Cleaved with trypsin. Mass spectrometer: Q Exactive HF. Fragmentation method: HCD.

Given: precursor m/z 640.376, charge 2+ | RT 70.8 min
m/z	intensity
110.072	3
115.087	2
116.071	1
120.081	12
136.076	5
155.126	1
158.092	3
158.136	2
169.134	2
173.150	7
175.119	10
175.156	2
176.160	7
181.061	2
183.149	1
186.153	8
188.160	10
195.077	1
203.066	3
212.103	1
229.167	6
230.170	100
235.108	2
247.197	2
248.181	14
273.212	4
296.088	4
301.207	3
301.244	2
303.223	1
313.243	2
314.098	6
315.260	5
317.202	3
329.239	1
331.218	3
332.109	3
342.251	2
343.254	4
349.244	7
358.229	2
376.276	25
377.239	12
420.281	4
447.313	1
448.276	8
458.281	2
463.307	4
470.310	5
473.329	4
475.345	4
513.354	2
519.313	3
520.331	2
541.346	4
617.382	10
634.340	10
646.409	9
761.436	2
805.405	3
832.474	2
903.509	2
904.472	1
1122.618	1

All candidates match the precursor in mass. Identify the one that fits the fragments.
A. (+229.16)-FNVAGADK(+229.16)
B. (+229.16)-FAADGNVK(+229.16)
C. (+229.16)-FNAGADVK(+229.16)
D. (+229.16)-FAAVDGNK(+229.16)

The answer is B. Looking at matched b and y ions, we get 4 for A, 12 for B, 6 for C and 8 for D.

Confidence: 0.99
Fragment matches:
* 120.081 = imm F
* 230.170 = tag ion
* 349.244 = a1
* 376.276 = y1
* 377.239 = b1
* 420.281 = a2
* 448.276 = b2
* 475.345 = y2
* 519.313 = b3
* 634.340 = b4
* 646.409 = y4
* 761.436 = y5
* 805.405 = b6
* 832.474 = y6
* 903.509 = y7
* 904.472 = b7